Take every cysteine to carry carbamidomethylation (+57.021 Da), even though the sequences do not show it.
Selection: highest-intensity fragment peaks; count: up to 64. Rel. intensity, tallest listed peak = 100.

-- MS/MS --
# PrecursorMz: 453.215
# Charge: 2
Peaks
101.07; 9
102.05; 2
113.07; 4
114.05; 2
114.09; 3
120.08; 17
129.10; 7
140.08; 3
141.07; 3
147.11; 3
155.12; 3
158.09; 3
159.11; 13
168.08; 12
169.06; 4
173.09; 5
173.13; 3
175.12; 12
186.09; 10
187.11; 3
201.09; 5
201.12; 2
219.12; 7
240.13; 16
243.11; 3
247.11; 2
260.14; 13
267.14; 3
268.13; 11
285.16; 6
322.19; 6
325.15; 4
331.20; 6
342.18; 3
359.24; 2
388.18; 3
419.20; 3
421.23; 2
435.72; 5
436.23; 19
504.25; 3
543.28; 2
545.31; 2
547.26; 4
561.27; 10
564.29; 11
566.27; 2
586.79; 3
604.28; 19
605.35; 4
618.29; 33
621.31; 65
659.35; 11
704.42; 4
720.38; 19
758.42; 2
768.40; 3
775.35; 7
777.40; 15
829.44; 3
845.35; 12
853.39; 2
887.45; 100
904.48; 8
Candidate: [Delta:H(2)C(2)]-NFGGGGNTR
Est. probability: 75%
Lower-ranked matches: none
Precursor neutral mass: 904.415 Da
Peaks accounted for: {"a1": 113.07, "Imm-F": 120.08, "b1": 141.07, "y1-NH3": 158.09, "y1": 175.12, "a2": 260.14, "y5": 504.25, "y6": 561.27, "y7": 618.29}

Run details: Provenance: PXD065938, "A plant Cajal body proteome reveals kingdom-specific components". Organism of origin: Nicotiana benthamiana. Digestion enzyme: trypsin. Peaks come from MaxQuant's processed lists, in which most multiply charged fragments are given as 1+.